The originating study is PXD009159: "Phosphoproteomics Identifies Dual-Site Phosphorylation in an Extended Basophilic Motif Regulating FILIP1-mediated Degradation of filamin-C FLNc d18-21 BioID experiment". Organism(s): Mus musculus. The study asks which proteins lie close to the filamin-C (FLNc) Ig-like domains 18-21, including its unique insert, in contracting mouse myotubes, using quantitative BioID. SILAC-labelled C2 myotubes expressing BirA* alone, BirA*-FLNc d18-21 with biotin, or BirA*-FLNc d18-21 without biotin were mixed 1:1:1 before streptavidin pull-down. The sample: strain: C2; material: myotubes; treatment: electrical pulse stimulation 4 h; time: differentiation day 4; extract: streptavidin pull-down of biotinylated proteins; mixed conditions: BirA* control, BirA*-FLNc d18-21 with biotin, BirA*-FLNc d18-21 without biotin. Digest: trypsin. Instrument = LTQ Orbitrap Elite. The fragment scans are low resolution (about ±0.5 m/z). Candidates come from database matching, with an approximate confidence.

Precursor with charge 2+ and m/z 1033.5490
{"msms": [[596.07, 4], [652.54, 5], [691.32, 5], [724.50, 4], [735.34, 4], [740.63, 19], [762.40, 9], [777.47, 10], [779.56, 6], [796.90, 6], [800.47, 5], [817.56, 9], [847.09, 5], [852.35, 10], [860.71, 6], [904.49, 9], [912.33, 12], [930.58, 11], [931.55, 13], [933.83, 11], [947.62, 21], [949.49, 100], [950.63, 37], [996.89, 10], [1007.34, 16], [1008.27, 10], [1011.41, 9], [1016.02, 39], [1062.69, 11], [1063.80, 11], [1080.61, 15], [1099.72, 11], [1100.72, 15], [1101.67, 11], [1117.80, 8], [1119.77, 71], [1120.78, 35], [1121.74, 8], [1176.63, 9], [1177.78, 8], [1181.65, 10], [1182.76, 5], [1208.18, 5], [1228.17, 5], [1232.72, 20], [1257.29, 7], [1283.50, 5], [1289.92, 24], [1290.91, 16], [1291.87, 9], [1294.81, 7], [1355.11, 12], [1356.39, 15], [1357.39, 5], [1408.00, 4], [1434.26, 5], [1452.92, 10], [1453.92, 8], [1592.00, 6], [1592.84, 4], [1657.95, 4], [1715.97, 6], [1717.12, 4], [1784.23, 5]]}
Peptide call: VLASNEYGIGLPAETAEPVK(+8), probability 90%
Theoretical neutral mass: 2065.0823 Da | Precursor mass error: +0.6 ppm | Cleavages seen: 8 of 19 | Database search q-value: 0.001 | From protein: Titin (Ttn, A2ASS6) | Position in protein: 27061-27080 | Taxon: Mus musculus | Precursor neutral mass: 2065.083 Da
Matched peaks:
652.54  y6
777.47  b7
817.56  b8-NH3
930.58  b9-NH3
931.55  y9-H2O
947.62  b9
949.49  y9
950.63  y9 iso1
1062.69  y10
1099.72  b11-H2O
1100.72  b11-NH3
1117.80  b11
1119.77  y11
1120.78  y11 iso1
1232.72  y12
1289.92  y13
1290.91  y13 iso1
1452.92  y14
1453.92  y14 iso1
1715.97  b17
1717.12  b17 iso1